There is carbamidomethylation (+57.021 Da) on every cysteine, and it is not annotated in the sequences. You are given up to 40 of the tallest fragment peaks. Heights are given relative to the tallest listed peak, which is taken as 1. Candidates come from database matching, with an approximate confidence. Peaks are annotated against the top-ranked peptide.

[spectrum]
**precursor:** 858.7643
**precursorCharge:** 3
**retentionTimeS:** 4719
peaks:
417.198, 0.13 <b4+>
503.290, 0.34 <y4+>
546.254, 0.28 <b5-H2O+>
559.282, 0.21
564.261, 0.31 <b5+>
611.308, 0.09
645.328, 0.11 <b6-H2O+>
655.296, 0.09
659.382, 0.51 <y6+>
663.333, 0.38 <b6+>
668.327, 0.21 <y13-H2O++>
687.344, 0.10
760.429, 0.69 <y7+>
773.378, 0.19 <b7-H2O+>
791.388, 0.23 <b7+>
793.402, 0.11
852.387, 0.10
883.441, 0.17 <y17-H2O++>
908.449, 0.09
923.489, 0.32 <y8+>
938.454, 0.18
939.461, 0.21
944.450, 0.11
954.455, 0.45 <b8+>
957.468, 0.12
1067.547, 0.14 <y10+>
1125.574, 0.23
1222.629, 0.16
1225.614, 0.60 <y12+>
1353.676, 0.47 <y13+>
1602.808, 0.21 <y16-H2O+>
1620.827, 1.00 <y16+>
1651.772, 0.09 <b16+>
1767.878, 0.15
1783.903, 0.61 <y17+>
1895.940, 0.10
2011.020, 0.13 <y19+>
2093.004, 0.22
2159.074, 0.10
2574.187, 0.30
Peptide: SLTDFVQYPAVQTGGSYTGVSQLR, 0.99
PTMs: none; Explained intensity: 74%; Residues whose order the peaks leave open: S1-D4, P9-V11, T13-G14, G15-S16, G19-V20, S21-R24

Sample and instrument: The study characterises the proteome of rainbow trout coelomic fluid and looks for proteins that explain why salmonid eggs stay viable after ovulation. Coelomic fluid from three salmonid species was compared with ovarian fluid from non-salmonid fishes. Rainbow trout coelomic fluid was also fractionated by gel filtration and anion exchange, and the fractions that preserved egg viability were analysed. Proteins were cut into peptides with trypsin. Spectrometer: timsTOF Pro.